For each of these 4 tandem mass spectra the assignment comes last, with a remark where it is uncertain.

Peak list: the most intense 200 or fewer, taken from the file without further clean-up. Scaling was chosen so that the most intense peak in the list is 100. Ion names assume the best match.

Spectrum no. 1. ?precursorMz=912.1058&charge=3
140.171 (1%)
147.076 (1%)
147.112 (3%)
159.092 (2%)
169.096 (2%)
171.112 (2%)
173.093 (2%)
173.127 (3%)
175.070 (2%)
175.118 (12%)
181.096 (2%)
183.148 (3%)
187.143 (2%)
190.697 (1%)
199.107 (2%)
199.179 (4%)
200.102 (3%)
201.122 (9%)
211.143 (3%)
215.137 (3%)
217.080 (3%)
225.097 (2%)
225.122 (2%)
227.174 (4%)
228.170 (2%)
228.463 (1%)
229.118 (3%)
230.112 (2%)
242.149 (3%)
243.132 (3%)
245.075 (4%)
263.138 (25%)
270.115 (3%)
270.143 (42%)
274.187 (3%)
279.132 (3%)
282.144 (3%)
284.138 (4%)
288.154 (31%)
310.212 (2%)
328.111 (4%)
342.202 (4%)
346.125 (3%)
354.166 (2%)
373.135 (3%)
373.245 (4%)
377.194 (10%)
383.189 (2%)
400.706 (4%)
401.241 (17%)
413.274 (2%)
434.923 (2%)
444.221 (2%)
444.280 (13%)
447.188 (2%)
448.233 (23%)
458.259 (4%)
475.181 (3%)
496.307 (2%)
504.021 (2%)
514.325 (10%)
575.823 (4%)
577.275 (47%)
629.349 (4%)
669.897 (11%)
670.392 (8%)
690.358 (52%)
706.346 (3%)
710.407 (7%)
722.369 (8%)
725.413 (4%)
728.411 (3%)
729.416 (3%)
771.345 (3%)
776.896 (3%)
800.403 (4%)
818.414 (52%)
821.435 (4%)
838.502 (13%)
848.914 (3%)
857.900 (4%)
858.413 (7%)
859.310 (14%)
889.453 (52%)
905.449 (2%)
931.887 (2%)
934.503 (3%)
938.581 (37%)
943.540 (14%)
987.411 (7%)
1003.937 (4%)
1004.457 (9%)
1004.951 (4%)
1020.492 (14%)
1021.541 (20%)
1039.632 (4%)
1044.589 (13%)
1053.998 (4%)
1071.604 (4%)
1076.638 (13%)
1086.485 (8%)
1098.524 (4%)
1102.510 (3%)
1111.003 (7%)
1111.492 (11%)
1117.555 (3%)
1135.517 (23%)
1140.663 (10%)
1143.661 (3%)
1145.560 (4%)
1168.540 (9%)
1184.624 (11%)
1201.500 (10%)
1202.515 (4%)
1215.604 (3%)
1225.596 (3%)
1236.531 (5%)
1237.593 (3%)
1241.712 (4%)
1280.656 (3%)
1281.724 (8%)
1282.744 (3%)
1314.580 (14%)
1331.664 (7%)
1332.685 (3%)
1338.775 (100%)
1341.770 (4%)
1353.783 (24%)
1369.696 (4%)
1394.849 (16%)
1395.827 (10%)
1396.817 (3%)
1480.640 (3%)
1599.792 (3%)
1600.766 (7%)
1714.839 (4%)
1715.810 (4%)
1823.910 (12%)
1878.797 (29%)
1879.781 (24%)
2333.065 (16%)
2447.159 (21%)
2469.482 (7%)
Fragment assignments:
690.358: y6
818.414: y7
889.453: y8
577.275: y5
270.143: b3-H2O
288.154: b3
1878.797: y16
448.233: y4
1135.517: y10
2447.159: y21
401.241: b4
1020.492: y9
838.502: b8-H2O
175.118: y1
377.194: y3
514.325: b5
201.122: int(SI)
710.407: b7-H2O
1111.003: y19++
1714.839: b15
629.349: b6
342.202: int(LLD)
199.179: int(IL-CO)
857.900: b15++
400.706: y7-H2O++
227.174: int(IL)
800.403: b14++
1003.937: y17++
328.111: int(DET-H2O)
1369.696: b12
245.075: int(DE)
284.138: int(PW)
373.245: a4
346.125: int(DET)
274.187: y2
1599.792: b14
1480.640: y13
217.080: int(TD)
242.149: int(QL)
229.118: int(LD)
200.102: int(AQ)
215.137: int(LE-CO)
173.127: int(SI-CO)
243.132: int(LE)
848.914: b15-H2O++
728.411: b7
159.092: imm. W
175.070: b2
228.170: int(VK)
496.307: b5-H2O
225.122: int(LE-H2O)
147.076: a2
Peptide: SSILLDVKPWDDETDMAQLEACVR, firm
Calculated mass: 2733.2990 Da
Precursor neutral mass: 2733.296 Da
Residues whose order the peaks leave open: P9-D11, E13-T14

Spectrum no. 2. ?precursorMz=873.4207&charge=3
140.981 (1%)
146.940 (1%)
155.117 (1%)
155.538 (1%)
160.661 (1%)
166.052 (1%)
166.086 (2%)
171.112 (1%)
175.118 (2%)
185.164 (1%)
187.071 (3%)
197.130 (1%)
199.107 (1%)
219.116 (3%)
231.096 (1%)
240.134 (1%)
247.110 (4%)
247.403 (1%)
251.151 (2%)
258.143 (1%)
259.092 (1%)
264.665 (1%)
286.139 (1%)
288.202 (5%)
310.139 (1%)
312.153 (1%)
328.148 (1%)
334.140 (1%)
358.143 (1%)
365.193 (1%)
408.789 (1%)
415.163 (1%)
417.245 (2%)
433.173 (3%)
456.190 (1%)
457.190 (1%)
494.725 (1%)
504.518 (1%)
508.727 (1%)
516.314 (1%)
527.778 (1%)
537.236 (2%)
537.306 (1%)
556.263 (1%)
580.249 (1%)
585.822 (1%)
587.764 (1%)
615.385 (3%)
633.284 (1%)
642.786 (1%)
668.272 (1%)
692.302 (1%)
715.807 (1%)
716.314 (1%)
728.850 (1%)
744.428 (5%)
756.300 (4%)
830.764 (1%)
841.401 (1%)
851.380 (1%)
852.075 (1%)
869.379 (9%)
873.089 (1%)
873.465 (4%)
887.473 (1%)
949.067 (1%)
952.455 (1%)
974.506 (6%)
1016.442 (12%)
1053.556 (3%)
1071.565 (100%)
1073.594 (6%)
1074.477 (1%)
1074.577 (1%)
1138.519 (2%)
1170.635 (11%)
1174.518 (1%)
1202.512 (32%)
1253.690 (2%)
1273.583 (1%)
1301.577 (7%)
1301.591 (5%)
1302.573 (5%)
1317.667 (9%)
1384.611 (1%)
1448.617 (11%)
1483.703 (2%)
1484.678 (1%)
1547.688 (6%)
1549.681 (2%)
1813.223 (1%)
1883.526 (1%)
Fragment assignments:
1170.635: b11
1448.617: y11
288.202: y2
251.151: b4++
175.118: y1
417.245: y3
585.822: b11++
715.807: y11-H2O++
716.314: y11-H2O++ isotope
Peptide: QMKLGLVSPESMDNYSHFHELR, tentative
Precursor neutral mass: 2617.240 Da

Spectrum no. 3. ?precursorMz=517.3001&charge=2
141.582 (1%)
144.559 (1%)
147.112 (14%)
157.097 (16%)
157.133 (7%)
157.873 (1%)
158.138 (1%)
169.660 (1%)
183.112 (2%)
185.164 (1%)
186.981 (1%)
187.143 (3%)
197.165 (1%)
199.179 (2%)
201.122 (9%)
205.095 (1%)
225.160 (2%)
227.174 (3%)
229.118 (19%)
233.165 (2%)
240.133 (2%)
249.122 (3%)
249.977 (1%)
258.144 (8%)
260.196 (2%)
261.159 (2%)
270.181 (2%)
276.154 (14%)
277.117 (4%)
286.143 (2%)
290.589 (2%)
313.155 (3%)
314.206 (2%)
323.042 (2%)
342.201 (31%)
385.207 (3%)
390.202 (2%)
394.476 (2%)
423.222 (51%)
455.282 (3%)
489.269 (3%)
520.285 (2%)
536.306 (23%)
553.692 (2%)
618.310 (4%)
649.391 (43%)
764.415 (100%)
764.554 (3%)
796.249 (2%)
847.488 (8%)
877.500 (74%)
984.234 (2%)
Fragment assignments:
764.415: y6
877.500: y7
423.222: y3
649.391: y5
342.201: int(IDL)
536.306: y4
229.118: int(ID)
157.097: b2
147.112: y1
276.154: y2
201.122: int(ID-CO)
258.144: y2-H2O
277.117: int(FE)
489.269: int(DLIF)
249.122: int(FE-CO)
455.282: int(IDLI)
385.207: b4
227.174: int(LI)
270.181: b3
233.165: int(IF-CO)
390.202: int(IFE)
261.159: int(IF)
199.179: int(LI-CO)
Peptide: GVIDLIFEK, firm
Calculated mass: 1032.5855 Da
Precursor neutral mass: 1032.586 Da
Residues whose order the peaks leave open: G1-V2

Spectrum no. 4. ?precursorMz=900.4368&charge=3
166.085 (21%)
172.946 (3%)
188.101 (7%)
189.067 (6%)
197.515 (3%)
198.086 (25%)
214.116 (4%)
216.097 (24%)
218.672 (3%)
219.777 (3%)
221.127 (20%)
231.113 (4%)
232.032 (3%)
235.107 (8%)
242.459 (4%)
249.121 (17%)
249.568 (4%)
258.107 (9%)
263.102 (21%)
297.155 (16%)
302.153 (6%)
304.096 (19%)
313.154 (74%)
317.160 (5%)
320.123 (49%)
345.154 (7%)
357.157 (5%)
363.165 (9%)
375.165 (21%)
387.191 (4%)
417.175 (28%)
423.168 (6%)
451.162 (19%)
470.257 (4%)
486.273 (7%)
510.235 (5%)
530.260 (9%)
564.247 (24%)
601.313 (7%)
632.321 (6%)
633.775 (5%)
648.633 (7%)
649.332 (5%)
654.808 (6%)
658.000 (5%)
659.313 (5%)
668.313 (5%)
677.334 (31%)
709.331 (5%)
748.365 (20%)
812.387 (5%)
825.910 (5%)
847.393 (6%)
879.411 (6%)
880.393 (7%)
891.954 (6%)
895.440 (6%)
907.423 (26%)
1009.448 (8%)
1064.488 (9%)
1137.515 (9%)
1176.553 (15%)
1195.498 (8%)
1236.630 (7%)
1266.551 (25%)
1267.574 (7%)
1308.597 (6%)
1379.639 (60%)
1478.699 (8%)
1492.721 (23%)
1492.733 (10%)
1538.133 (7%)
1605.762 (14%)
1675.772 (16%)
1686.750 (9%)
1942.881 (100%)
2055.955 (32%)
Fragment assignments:
1379.639: b14
2055.955: y19
1266.551: b13
1492.721: b15
470.257: b5
Peptide: DVLAASSDM(ox)STATLLSSGKDEEAEKK, speculative or TSGEYKLAGVFLGELVGESGTENASSP, speculative
More than one sequence is compatible with the scan.
Precursor neutral mass: 2698.289 Da

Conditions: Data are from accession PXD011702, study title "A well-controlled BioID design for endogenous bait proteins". Taxon: Homo sapiens. Cleaved with trypsin. Analysis was carried out on Q Exactive. Fragment m/z values are singly charged equivalents where a charge could be assigned, and as recorded otherwise.